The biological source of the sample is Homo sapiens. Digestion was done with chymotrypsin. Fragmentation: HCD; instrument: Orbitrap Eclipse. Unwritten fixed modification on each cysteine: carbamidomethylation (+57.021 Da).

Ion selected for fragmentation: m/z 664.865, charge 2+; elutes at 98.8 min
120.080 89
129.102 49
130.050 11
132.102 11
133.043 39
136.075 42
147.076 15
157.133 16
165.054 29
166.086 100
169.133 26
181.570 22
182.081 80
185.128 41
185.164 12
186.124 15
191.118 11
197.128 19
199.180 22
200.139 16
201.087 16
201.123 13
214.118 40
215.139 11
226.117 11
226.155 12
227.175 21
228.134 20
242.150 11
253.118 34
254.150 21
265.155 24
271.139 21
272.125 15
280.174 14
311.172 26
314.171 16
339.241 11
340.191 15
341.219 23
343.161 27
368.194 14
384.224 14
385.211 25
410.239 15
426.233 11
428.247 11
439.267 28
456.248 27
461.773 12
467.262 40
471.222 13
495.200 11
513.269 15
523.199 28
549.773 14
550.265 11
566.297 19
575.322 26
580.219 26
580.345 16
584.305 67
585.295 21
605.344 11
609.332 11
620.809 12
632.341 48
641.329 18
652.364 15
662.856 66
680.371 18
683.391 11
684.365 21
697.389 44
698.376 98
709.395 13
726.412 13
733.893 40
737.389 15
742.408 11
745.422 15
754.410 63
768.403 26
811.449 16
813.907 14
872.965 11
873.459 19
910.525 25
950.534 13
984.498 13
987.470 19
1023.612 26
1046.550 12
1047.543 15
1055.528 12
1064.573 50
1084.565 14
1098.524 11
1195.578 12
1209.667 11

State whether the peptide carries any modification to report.
No modifications to list.

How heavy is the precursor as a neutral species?
By the relation M = (m/z − 1.00728) × 2, M is 1327.715 Da.

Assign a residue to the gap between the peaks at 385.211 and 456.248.
Measured gap 71.037 versus residue mass 71.037: a match to alanine (A).

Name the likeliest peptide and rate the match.
  IAEAAQLGPVGGVF	secure

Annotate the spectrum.
120.080 = imm F | 157.133 = a(2) | 166.086 = y(1) | 185.128 = b(2) | 214.118 = int VGG | 254.150 = int GPV | 265.155 = y(2) | 271.139 = int AAQ | 272.125 = int AEA | 311.172 = int GPVG | 314.171 = b(3) | 343.161 = int AEAA | 384.224 = int AAQL | 385.211 = b(4) | 410.239 = int PVGGV | 456.248 = b(5) | 566.297 = b(6)-H2O | 575.322 = y(6) | 584.305 = b(6) | 632.341 = y(7) | 680.371 = b(7)-NH3 | 697.389 = b(7) | 726.412 = a(8) | 737.389 = b(8)-NH3 | 745.422 = y(8) | 754.410 = b(8) | 950.534 = b(10) | 1047.543 = b(12)-NH3 | 1064.573 = b(12)

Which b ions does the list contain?
b2, b3, b4, b5, b6, b7, b8, b10 and b12.

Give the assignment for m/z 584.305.
m/z 584.305 is b(6): the first 6 residues (IAEAAQ), charge 1+.

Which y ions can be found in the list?
y1, y2, y6, y7 and y8.